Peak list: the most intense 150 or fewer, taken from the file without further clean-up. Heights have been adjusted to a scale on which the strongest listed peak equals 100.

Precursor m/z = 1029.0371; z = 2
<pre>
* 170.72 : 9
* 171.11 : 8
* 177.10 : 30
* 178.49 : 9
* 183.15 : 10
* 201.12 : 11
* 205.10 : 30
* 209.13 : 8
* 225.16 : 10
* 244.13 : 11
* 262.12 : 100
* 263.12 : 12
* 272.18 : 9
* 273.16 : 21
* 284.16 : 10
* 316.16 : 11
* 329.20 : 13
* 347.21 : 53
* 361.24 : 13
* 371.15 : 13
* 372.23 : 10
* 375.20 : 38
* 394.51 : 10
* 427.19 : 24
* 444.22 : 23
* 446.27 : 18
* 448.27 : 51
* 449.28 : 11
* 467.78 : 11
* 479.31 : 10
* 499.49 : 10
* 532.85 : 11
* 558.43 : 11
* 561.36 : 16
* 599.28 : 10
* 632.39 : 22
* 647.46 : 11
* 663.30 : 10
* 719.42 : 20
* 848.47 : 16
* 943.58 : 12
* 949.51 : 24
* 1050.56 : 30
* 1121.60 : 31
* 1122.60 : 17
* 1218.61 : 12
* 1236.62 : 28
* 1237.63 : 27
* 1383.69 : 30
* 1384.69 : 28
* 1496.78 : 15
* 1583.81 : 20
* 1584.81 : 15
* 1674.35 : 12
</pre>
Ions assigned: 361.24 -> y3 | 448.27 -> y4 | 561.36 -> y5 | 632.39 -> y6 | 719.42 -> y7 | 848.47 -> y8 | 949.51 -> y9 | 1050.56 -> y10 | 1121.60 -> y11 | 1236.62 -> y12 | 1383.69 -> y13 | 1496.78 -> y14 | 1583.81 -> y15 | 205.10 -> b2 | 262.12 -> b3 | 375.20 -> b4 | 1218.61 -> y12-H2O | 177.10 -> a2 | 347.21 -> a4 | 171.11 -> int GI | 201.12 -> int SL | 263.12 -> b3 13C | 449.28 -> y4 13C | 1122.60 -> y11 13C | 1237.63 -> y12 13C | 1384.69 -> y13 13C | 1584.81 -> y15 13C
Possible peptides: {"GFGIVSLFDATTESAISTLK": "99%"}
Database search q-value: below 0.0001 | Protein: GAF domain-containing protein (Fjoh_4927, A5FA41) | Residues the ladder does not order: G1-F2, T18-K20

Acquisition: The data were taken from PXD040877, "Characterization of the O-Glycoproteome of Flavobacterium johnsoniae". Material from Flavobacterium johnsoniae UW101 was analysed. Conditions of this sample: strain: UW101; material: soluble fraction; extract: SDS-PAGE gel bands, trypsin digest. Cleavage enzyme: trypsin. Recorded on Orbitrap Fusion Lumos.